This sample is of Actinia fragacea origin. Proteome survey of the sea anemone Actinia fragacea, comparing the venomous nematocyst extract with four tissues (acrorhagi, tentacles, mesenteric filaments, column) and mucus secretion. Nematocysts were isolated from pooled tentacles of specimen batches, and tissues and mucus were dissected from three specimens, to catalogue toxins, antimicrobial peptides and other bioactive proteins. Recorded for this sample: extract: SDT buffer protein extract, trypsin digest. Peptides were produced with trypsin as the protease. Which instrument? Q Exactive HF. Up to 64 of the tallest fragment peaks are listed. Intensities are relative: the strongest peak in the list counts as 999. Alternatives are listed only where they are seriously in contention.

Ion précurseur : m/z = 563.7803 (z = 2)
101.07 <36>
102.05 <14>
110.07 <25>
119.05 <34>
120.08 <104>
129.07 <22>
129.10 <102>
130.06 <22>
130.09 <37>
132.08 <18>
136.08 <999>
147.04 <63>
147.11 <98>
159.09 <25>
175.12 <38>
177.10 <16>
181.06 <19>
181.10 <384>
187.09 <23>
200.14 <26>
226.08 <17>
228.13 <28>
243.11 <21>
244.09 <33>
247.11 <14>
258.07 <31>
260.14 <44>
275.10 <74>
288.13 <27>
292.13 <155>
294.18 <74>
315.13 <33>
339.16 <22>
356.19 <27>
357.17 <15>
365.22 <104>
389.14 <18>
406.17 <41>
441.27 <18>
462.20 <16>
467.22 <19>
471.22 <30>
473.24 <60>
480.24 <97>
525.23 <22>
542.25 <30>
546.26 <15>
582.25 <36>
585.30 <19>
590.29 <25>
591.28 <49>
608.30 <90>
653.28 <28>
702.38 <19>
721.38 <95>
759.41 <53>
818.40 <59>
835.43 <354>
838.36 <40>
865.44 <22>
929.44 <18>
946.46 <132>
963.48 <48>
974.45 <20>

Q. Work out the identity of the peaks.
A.
y1+ +K: 147.11
y2+ +F: 294.18
y3+ +A: 365.22
y4+ +D: 480.24
y5+ +Q: 608.30
y6+ +L: 721.38
y7+ +N: 835.43
y8+ +Q: 963.48
b2+ +YQ: 292.13
b3+ +N: 406.17
y1-H2O+: 129.10
y1-NH3+: 130.09
y5-H2O+: 590.29
y5-NH3+: 591.28
y7-NH3+: 818.40
y8-NH3+: 946.46
y8-H2O++: 473.24
b2-NH3+: 275.10
b3-NH3+: 389.14
int NL-CO: 200.14
int NL: 228.13
int QN: 243.11
int QD: 244.09
int QDA: 315.13
int QNL: 356.19
int LQD: 357.17
int QDAF: 462.20
int NLQD: 471.22
Imm-Q: 101.07
Imm-F: 120.08
Imm-Y: 136.08

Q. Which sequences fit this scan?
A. YQNLQDAFK, 99%

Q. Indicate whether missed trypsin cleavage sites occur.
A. There are none.

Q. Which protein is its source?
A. Uncharacterized protein LOC116300823 (LOC116300823, A0A6P8IFX5, Actinia tenebrosa), residues 348 to 356; the same sequence is also encoded elsewhere (other genes: 1).